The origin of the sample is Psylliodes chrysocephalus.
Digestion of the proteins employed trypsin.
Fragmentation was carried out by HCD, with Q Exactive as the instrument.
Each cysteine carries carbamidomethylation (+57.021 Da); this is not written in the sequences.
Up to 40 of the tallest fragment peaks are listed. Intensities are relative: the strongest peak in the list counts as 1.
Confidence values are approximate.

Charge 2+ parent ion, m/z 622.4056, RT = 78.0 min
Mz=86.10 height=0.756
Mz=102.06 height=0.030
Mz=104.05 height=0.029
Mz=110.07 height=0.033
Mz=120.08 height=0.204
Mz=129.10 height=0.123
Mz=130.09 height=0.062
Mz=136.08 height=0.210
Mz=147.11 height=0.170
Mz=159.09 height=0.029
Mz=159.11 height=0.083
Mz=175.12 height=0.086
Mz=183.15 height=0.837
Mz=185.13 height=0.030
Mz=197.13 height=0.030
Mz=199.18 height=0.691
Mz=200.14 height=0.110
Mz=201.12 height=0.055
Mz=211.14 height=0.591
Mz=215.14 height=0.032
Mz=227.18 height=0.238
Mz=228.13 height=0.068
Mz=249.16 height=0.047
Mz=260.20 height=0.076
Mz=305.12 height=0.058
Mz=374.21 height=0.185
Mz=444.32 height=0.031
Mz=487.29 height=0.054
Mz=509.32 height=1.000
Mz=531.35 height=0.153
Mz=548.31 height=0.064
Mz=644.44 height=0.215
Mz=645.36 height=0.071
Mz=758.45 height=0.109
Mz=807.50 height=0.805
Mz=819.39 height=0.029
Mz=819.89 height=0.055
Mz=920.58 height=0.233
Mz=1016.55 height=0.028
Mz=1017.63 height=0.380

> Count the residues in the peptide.
The peptide has 11 residues.

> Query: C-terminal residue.
That is lysine (K).

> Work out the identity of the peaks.
ion	m/z
y1	147.11
y2	260.20
y4	444.32
y5	531.35
y6	644.44
y7	807.50
y8	920.58
y9	1017.63
y9++	509.32
b2	227.18
y1-H2O	129.10
y1-NH3	130.09
a2	199.18
internal-LP-CO	183.15
internal-AL	185.13
internal-IS	201.12
internal-LP	211.14
internal-PLY	374.21
internal-LPLY	487.29
internal-PLYISA	645.36
imm. L/I	86.10
imm. Y	136.08

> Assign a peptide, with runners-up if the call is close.
LLPLYISALLK
ID confidence: confident

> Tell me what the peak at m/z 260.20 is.
m/z 260.20 is y2: the last 2 residues (LK), charge 1+.